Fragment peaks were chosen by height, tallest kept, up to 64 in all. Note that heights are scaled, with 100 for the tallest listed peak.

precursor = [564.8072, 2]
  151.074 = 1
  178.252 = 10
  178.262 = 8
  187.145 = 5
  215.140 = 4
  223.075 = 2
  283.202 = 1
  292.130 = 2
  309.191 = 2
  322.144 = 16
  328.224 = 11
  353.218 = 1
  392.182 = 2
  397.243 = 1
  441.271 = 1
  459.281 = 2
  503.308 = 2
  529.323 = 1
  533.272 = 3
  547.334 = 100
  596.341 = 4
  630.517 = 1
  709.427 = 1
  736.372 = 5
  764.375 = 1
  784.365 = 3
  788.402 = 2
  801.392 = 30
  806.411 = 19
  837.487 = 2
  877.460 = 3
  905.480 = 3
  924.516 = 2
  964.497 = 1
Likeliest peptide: TILPGNLQSW (confidence 99%)
Modified residues: none
Molecular formula: C52H81N13O15
Calculated mass: 1127.5975 Da
Error: +2.1 ppm
Explained intensity: 26%
Ions assigned: 801.392 (y7), 328.224 (b3), 187.145 (a2), 215.140 (b2), 596.341 (b6), 533.272 (y4), 784.365 (y7-NH3), 837.487 (b8), 292.130 (y2), 924.516 (b9), 709.427 (b7)

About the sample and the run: Organism(s): Homo sapiens. Recorded for this sample: material: brain tumor tissue; clinical group: medulloblastoma; extract: HLA class I immunoprecipitation (W6/32). Digestion protocol: none (no protease). Fragmentation by CID; spectra measured on Orbitrap Fusion Lumos.